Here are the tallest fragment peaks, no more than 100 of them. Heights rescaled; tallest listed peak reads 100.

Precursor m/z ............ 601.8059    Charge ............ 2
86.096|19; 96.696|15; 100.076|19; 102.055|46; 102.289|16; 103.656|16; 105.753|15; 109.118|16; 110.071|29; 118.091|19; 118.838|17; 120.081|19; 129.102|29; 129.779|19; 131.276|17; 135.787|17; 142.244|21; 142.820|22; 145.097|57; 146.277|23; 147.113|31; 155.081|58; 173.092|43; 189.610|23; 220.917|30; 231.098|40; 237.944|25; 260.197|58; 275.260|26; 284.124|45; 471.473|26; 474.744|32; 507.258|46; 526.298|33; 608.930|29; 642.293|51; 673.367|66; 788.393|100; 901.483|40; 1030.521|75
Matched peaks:
* 147.113 = y1 +K
* 260.197 = y2 +L
* 526.298 = y4 +HE
* 673.367 = y5 +F
* 788.393 = y6 +D
* 901.483 = y7 +L
* 1030.521 = y8 +E
* 173.092 = b2 +AT
* 129.102 = y1-18
* 155.081 = b2-18
* 284.124 = b3-18
* 145.097 = a2
* 231.098 = int. TE
* 86.096 = imm L/I
* 102.055 = imm E
* 110.071 = imm H
* 120.081 = imm F
Rank 1: ATELDFHELK
Estimated confidence: high
Molecular formula: C54H83N13O18 | Intensity explained: 59% | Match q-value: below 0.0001

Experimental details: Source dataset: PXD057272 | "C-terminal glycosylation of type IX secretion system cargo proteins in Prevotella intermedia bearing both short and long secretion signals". Material from Prevotella intermedia ATCC 25611 = DSM 20706 was analysed. Anaerobic culture 24 h; membrane, vesicle and culture fluid fractions; partial TFMS deglycosylation; SDS-PAGE into 12 gel segments, in-gel trypsin digestion; nanoLC-MS/MS on Orbitrap Fusion Lumos with FAIMS (-25/-45 V), HCD and targeted CID. The sample: strain: ATCC 25611; medium: brain-heart infusion and tryptic soy broth with hemin, vitamin K and cysteine; time: 24 h growth. Proteins were digested with trypsin. Acquisition instrument: Orbitrap Fusion Lumos.